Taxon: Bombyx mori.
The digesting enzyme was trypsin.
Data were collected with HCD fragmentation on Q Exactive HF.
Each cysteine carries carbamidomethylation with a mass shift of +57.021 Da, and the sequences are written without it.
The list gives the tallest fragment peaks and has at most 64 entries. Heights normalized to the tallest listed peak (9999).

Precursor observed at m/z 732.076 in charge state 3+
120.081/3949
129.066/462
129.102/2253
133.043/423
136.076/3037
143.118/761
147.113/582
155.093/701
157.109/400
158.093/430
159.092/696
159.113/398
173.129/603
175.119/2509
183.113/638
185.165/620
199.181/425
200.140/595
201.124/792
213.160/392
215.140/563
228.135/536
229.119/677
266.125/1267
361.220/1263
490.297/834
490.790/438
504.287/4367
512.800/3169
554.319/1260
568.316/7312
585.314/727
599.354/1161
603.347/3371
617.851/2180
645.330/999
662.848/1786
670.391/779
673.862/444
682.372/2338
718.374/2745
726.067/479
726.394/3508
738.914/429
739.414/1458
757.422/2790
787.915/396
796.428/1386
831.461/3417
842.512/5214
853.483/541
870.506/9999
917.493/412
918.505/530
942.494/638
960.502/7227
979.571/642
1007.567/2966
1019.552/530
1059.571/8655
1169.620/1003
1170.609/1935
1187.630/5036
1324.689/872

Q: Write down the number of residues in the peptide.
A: It has 19 residues.

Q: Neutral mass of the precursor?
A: (m/z − 1.00728) × 3 = 2193.206 Da.

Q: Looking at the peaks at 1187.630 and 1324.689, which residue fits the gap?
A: A difference of 137.059 is observed; it matches histidine (H), residue mass 137.059.

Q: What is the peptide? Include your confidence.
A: {"RSLLEASLHQVEIDLESVR": "99%"}

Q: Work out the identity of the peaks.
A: b8 = 870.51; y9 = 1059.57; b10 2+ = 568.32; y8 = 960.50; a8 = 842.51; y10 = 1187.63; b9 2+ = 504.29; prec-NH3 3+ = 726.39; y7 = 831.46; y5 = 603.35; b9 = 1007.57; b7 = 757.42; y6 = 718.37; y1 = 175.12; b12 2+ = 682.37; b11 2+ = 617.85; y10-NH3 = 1170.61; y11 2+ = 662.85; b7-H2O = 739.41; b14 2+ = 796.43; int HQ = 266.13; y3 = 361.22; b5 = 599.35; y10-H2O = 1169.62; y11 = 1324.69; int SL = 201.12; b6 = 670.39; y10-H2O 2+ = 585.31; int VE = 229.12; a9 = 979.57; int SL-H2O = 183.11; y8-H2O = 942.49; int SL-CO = 173.13; int QV-CO = 200.14; b8-NH3 = 853.48; int QV = 228.14; y18 2+ = 1019.55; prec-H2O 3+ = 726.07; b12-NH3 2+ = 673.86; y1-NH3 = 158.09; b13 2+ = 738.91; b16 2+ = 917.49; y1-H2O = 157.11; b14-NH3 2+ = 787.92